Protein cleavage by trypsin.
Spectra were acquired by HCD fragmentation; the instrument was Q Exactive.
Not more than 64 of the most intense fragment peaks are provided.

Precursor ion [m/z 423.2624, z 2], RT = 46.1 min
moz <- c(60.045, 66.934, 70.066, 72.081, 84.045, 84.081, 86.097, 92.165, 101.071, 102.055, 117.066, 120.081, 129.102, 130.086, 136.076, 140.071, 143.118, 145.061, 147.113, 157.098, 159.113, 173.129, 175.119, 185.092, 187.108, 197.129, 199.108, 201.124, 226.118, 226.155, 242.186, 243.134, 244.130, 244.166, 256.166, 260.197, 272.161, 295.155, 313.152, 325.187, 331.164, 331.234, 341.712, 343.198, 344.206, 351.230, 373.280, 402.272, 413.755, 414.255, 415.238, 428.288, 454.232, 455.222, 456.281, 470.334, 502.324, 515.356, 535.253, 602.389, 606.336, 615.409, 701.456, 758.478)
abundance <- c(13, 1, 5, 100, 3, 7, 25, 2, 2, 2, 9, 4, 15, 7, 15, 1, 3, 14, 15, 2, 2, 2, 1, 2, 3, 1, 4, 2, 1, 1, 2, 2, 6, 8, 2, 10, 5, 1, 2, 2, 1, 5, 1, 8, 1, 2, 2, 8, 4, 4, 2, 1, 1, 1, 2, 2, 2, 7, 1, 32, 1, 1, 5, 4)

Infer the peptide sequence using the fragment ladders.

The precursor m/z of 423.2624 at charge 2+ translates to a neutral mass of 844.510 Da.

y series (read from the C-terminus; start 19.018, water plus a proton):
y1 147.113: +128.095 = K
y2 260.197: +113.084 = L/I
y3 331.234: +71.037 = A
y4 402.272: +71.038 = A
y5 515.356: +113.084 = L/I
y6 602.389: +87.033 = S
y7 701.456: +99.067 = V
y8 758.478: +57.022 = G
Last y -> MH+ (whole peptide): 87.04 = S

The b series is read from the N-terminus and starts from a proton (1.007):
b2 145.061: +144.054 = a gap consistent with G + S
b3 244.130: +99.069 = V
b4 331.164: +87.034 = S

So the match is SGVSLAALK, and its mass works out to 844.502 Da. The masses do not tell L from I, so that choice is not read from the ladders.

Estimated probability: 0.99
Identified fragments: 72.081 imm(V); 602.389 y6+; 86.097 imm(L/I); 129.102 y1-H2O+; 147.113 y1+; 145.061 b2+; 60.045 a1+; 260.197 y2+; 117.066 a2+; 402.272 y4+; 343.198 int SLAA; 84.081 imm(K-NH3); 130.086 y1-NH3+; 515.356 y5+; 244.130 b3+; 331.234 y3+; 272.161 int SLA; 701.456 y7+; 414.255 precursor-H2O++; 758.478 y8+; 187.108 int VS; 201.124 int SL; 173.129 int SL-CO; 157.098 int GV; 256.166 int LAA; 159.113 int VS-CO; 313.152 b4-H2O+; 242.186 y2-H2O+; 351.230 y7++; 226.118 b3-H2O+; 331.164 b4+